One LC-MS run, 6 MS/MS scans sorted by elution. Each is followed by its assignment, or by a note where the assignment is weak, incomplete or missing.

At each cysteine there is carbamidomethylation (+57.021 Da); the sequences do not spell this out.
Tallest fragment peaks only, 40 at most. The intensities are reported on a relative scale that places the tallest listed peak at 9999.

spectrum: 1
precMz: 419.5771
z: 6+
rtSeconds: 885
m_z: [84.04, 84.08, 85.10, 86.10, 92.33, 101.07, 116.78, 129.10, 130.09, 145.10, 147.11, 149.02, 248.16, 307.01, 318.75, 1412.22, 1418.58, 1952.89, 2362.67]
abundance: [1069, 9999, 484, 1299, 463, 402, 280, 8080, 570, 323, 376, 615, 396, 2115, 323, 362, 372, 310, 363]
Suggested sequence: not identified
Precursor neutral mass: 2511.419 Da

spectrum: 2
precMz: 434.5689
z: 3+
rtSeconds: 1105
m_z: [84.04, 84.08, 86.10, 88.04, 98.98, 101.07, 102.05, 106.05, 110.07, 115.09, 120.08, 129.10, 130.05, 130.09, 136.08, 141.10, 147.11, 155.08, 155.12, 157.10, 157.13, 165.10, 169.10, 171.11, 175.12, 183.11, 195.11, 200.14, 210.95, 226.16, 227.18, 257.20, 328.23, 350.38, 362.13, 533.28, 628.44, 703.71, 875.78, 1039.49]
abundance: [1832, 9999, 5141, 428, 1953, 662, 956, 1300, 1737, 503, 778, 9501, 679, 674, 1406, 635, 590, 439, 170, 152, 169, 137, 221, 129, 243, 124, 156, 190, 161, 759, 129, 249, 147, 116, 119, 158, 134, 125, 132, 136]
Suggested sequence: no peptide assigned
Precursor neutral mass: 1300.685 Da

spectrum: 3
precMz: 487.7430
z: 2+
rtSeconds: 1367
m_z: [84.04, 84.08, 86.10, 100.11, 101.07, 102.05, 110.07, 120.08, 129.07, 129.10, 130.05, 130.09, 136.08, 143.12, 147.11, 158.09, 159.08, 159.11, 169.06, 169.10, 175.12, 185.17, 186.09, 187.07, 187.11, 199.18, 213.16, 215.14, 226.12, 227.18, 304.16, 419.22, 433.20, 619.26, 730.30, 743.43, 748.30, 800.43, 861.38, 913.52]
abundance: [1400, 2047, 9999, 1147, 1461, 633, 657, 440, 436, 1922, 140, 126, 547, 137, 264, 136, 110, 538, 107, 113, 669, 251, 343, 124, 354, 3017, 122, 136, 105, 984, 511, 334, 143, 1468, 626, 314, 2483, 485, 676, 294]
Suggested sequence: LLEGEEER [near certain]
Theoretical neutral mass: 973.4716 Da
Precursor mass error: -0.2 ppm
Matched intensity: 64%
Precursor neutral mass: 973.471 Da
Peak labels:
84.04,imm(E-H2O)
86.10,imm(L/I)
102.05,imm(E)
158.09,y1-NH3
169.06,internal EG-H2O
175.12,y1
187.07,internal EG
199.18,a2
227.18,b2
304.16,y2
433.20,y3
619.26,y5
730.30,y6-H2O
748.30,y6
861.38,y7

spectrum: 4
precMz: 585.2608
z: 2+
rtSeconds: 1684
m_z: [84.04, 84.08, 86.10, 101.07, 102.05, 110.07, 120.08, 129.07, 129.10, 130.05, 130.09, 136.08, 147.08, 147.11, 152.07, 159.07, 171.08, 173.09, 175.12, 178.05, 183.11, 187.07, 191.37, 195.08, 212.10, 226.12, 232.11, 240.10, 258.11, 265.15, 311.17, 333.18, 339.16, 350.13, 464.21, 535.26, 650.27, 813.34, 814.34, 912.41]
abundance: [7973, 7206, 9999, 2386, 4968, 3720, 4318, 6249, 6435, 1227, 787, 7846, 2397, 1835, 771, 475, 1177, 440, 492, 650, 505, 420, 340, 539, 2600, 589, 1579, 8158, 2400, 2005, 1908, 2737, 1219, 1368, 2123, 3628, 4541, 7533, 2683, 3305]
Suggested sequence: EQVYDAMGEK [near certain]
Theoretical neutral mass: 1168.5070 Da
Precursor mass error: +0.0 ppm
Matched intensity: 64%
Source protein: Nuclear autoantigenic sperm protein (Nasp, Q99MD9)
Position in protein: 145-154
Species: Mus musculus
Precursor neutral mass: 1168.507 Da
Peak labels:
84.04,imm(E-H2O)
84.08,imm(K-NH3)
101.07,imm(Q)
102.05,a1
129.10,y1-H2O
130.09,y1-NH3
136.08,imm(Y)
147.11,y1
159.07,internal DA-CO
187.07,internal DA
240.10,b2-H2O
258.11,b2
333.18,y3
339.16,b3-H2O
350.13,internal YDA
464.21,y4
535.26,y5
650.27,y6
813.34,y7
912.41,y8

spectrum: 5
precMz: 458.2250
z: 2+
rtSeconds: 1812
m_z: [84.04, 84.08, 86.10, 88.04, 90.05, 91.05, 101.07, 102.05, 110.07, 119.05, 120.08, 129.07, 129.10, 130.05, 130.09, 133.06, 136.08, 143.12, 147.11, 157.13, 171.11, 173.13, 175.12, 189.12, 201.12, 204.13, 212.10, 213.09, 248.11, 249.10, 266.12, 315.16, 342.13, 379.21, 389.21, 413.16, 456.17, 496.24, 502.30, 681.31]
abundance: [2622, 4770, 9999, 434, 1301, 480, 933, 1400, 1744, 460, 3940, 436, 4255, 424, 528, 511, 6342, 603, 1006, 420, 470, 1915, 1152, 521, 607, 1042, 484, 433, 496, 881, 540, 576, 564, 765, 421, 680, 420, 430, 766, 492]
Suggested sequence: no reliable match
Precursor neutral mass: 914.435 Da

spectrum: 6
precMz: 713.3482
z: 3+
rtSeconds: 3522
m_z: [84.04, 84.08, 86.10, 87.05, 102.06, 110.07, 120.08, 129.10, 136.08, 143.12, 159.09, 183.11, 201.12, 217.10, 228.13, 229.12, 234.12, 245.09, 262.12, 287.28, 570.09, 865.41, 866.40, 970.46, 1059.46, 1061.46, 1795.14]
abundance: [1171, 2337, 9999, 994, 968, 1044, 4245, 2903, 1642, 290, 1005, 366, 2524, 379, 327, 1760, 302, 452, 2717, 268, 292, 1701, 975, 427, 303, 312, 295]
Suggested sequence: none found
Precursor neutral mass: 2137.023 Da

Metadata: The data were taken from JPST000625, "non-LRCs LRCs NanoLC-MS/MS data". The specimen is from Mus musculus. Sample details: material: neural progenitor cells (CD133+CD24–), lateral ganglionic eminence; genotype: Tet-on H2B-GFP transgenic; treatment: doxycycline pulse at E9.5; time: embryonic day 17.5. The protein sample was treated with trypsin for digestion. Mass spectrometer: Q Exactive.